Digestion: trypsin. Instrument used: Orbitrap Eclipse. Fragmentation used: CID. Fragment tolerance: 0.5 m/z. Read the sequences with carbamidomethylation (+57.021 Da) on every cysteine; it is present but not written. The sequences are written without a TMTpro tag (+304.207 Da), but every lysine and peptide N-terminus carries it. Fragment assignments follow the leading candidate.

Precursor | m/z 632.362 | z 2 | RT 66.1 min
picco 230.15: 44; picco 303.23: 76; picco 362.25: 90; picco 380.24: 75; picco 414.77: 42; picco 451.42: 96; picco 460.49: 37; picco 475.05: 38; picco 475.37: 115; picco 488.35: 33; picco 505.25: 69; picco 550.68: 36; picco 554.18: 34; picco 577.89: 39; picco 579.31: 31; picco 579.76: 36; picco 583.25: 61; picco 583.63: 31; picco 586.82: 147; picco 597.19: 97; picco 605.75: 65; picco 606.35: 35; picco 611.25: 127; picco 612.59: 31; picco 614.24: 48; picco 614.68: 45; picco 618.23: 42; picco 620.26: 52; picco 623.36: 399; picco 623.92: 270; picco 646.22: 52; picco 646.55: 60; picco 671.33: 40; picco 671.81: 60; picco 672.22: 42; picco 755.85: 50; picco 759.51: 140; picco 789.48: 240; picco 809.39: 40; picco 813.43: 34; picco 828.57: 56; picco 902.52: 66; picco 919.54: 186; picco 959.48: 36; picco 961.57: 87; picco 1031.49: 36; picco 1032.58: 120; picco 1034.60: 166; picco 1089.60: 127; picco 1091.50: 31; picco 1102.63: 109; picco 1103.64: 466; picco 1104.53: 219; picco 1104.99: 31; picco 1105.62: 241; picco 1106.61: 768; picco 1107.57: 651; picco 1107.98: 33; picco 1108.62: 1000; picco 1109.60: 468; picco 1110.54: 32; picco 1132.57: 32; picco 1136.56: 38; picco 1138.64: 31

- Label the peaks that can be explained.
  y4+ = 505.25; y7+ = 789.48; b1+ = 362.25; b2+ = 475.37; b4+ = 646.55; b5+ = 759.51; b6+ = 919.54; b7+ = 1032.58; b8+ = 1089.60; y4-NH3+ = 488.35; precursor-H2O++ = 623.36

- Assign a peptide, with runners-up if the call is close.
  1) GIGNLCIGR, probability 99%